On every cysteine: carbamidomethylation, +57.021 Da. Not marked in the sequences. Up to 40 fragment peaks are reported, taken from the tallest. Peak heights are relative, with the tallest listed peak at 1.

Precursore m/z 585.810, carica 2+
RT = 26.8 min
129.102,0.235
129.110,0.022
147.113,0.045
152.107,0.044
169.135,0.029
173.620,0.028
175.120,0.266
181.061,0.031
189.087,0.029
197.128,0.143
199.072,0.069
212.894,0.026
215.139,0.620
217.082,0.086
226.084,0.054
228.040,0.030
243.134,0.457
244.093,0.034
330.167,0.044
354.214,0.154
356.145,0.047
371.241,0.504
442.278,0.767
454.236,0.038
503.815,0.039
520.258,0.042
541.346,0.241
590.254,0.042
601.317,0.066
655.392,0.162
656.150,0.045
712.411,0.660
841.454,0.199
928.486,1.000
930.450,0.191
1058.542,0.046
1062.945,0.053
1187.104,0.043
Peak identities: 175.120 is y1 | 371.241 is y3 | 442.278 is y4 | 541.346 is y5 | 655.392 is y6 | 712.411 is y7 | 841.454 is y8 | 928.486 is y9 | 243.134 is b2 | 330.167 is b3 | 354.214 is y3-NH3 | 520.258 is y10-H2O²⁺ | 215.139 is a2 | 169.135 is int(PV-CO) | 189.087 is int(ES-CO) | 197.128 is int(PV) | 199.072 is int(ES-H2O) | 217.082 is int(ES)
Likeliest peptide: LESEGNVAPVR (near certain)
Modified residues: none; Formula: C49H83N15O18; Calculated monoisotopic mass: 1169.6041 Da; From protein: Zinc finger protein 408 (ZNF408, Q9H9D4); Protein positions: 138-148; Protein's organism: Homo sapiens; Observed mass: 1169.605 Da

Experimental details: Source organism: Homo sapiens. Peptides were generated by digestion with trypsin. Method used for fragmentation: HCD.